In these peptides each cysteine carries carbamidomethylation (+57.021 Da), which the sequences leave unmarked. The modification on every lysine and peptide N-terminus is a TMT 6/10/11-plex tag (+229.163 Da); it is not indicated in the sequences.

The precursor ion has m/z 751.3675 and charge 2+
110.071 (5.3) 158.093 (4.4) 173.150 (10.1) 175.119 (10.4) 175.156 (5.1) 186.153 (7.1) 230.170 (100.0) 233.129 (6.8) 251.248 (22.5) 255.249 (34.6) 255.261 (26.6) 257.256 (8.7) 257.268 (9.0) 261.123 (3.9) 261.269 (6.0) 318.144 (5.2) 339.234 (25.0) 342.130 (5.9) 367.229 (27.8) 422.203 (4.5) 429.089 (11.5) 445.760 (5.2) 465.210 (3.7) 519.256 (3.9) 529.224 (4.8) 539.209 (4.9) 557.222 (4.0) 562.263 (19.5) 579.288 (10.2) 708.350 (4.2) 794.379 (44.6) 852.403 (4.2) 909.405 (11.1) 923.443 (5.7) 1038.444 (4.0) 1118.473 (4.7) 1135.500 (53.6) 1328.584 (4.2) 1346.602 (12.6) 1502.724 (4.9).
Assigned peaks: 110.071 immonium H | 158.093 y1-NH3 | 175.119 y1 | 230.170 intact tag | 233.129 PY-CO internal | 261.123 PY internal | 318.144 PYG internal | 339.234 a1 | 342.130 PED internal | 367.229 b1 | 465.210 y4-NH3 | 557.222 PEDGSA internal | 562.263 y5-NH3 | 579.288 y5 | 708.350 b4 | 794.379 y8 | 852.403 b6 | 909.405 y9 | 923.443 b7 | 1038.444 y10 | 1118.473 y11-NH3 | 1135.500 y11
Suggested sequence: HPEDGSAPYGSR
Certainty: 99%
Molecular formula: C61[13C]4H97N18[15N]O22 | Precursor error: +3.0 ppm | Explained intensity: 66% | Bond coverage: 7 of 11 | Measured neutral mass: 1500.720 Da | Residues whose order the peaks leave open: G5-S6, P8-S11

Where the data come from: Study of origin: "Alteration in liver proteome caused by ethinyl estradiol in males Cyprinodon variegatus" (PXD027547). The sample was obtained from Cyprinodon variegatus. Experimental condition: run type: fraction series; material: liver; sex: male; TMT mix: 5 ethinyl estradiol 100 ng/L pools and 5 solvent control (DMSO) pools; time: 7 days exposure. The sample was digested using trypsin. The instrument was LTQ Orbitrap Elite.